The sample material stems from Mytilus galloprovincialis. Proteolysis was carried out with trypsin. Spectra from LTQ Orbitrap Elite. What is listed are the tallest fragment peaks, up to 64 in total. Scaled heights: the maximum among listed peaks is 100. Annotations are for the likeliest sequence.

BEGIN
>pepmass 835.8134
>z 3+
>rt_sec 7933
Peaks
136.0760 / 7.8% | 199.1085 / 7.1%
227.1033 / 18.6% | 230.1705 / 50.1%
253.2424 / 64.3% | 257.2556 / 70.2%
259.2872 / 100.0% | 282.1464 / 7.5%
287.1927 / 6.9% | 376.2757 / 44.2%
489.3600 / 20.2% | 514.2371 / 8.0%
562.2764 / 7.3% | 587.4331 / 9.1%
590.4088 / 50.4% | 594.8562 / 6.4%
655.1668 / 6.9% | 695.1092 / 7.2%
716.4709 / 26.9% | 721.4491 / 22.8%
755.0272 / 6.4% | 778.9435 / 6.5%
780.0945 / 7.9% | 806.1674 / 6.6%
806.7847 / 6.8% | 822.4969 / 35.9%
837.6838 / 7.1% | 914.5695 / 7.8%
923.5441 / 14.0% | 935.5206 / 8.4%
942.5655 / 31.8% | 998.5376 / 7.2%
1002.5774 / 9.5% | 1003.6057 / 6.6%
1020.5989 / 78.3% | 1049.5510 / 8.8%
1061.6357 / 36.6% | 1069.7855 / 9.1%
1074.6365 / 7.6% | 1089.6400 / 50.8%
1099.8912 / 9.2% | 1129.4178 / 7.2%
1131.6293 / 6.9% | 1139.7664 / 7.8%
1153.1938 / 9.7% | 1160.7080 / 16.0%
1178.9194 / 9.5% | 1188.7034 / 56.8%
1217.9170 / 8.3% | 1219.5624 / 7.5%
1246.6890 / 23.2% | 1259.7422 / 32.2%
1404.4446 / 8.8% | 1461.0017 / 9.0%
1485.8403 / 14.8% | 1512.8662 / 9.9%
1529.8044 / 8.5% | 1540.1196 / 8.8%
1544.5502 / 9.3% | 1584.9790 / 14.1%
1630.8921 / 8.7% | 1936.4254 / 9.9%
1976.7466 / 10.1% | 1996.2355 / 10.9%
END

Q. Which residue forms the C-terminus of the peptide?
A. Lysine, symbol K.

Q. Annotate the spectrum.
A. internal-PT = 199.1085, internal-EP = 227.1033, cleaved tag = 230.1705, y3-NH3^2 = 287.1927, y1 = 376.2757, y2 = 489.3600, b1 = 587.4331, y3 = 590.4088, b6^2 = 594.8562, b2 = 716.4709, y4 = 721.4491, y5 = 822.4969, a4 = 914.5695, y6 = 923.5441, b4 = 942.5655, y7 = 1020.5989, a5 = 1061.6357, b5 = 1089.6400, y8-H2O = 1131.6293, a6 = 1160.7080, b6 = 1188.7034, y9 = 1246.6890, b7 = 1259.7422, b9 = 1485.8403

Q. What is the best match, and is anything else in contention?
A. [+229.1629]-K[+229.1629]EPEFVAPEPTTMTIK[+229.1629]
How sure: almost certain, 99%

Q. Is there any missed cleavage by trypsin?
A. The missed-cleavage count is 1, with no cut after K1.

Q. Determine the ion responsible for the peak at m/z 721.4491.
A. Ion y4 is the peak at m/z 721.4491: the last 4 residues (MTIK), charge 1+.